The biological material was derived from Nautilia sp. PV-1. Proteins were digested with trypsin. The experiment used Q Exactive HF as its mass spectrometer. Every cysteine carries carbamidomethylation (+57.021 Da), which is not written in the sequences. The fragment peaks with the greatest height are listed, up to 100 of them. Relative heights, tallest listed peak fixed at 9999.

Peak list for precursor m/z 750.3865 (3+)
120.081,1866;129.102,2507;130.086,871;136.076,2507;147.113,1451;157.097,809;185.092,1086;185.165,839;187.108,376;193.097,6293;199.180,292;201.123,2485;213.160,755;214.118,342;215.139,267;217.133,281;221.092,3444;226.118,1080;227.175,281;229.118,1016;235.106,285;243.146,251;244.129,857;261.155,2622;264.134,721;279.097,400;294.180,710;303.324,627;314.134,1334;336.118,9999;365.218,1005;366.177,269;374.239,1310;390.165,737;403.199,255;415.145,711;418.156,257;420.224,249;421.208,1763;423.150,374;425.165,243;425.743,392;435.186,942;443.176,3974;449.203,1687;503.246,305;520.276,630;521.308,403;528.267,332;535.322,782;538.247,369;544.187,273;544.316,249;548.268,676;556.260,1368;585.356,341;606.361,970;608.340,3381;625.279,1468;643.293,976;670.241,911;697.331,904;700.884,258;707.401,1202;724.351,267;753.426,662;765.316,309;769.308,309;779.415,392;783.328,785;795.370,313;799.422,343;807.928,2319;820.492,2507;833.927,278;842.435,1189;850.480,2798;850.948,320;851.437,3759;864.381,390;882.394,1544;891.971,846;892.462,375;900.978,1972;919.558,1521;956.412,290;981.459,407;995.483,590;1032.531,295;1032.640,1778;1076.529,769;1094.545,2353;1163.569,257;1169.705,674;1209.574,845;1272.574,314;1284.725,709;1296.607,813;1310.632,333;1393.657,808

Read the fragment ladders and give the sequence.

Neutral precursor mass: 2248.138 Da, from m/z 750.3865 at charge 3+.

y ions: C-terminus first, starting mass water plus a proton (19.018):
y1 147.113: +128.095 = K
y2 261.155: +114.042 = N
y3 374.239: +113.084 = L/I
y4 521.308: +147.069 = F
y5 608.340: +87.032 = S
y6 707.401: +99.061 = V
y7 820.492: +113.091 = L/I
y8 919.558: +99.066 = V
y9 1032.640: +113.082 = L/I
y10 1169.705: +137.065 = H
y11 1284.725: +115.020 = tentatively D
Delta (MH+ - last y): 964.42 = a gap, left open

For the b series, read from the N-terminus and start from a proton (1.007):
b2 221.092: +220.085 = a gap, perhaps G + Y
b3 336.118: +115.026 = D
b4 449.203: +113.085 = L/I
b5 548.268: +99.065 = V

Given the precursor mass, the b ion at 548.268 and the y ion at 1284.725 break bonds that are 417.16 apart: a gap, left open

That gives [220.085]DLV[417.16][115.020]HLVLVSFLNK; these steps do not settle the rest. L = Leu or Ile.

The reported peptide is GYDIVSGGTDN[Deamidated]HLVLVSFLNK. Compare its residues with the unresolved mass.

Gap 220.085 -> GY (220.085)
Gap 417.16 -> SGGTD (417.150)
Gap 115.020 -> N[Deamidated] (115.027)
Its calculated mass is 2248.138 Da, and the precursor gives 2248.138.

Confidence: very strong
Ions assigned: 336.118 b3, 193.097 a2, 851.437 y16^2, 221.092 b2, 608.340 y5, 261.155 y2, 129.102 y1-H2O, 136.076 Imm-Y, 820.492 y7, 201.123 int DI-CO, 807.928 y15^2, 900.978 y17^2, 120.081 Imm-F, 1032.640 y9, 421.208 a4, 449.203 b4, 919.558 y8, 147.113 y1, 374.239 y3, 707.401 y6, 842.435 y16-H2O^2, 229.118 int DI, 130.086 y1-NH3, 244.129 y2-NH3, 891.971 y17-H2O^2, 185.165 int IV-CO, 213.160 int IV, 1284.725 y11, 548.268 b5, 1169.705 y10, 520.276 a5, 521.308 y4, 279.097 int YD, 779.415 y14^2, 187.108 int VS, 892.462 y17-NH3^2, 585.356 y10^2, 235.106 int SF, 366.177 int N[Deamidated]HL, 243.146 y2-H2O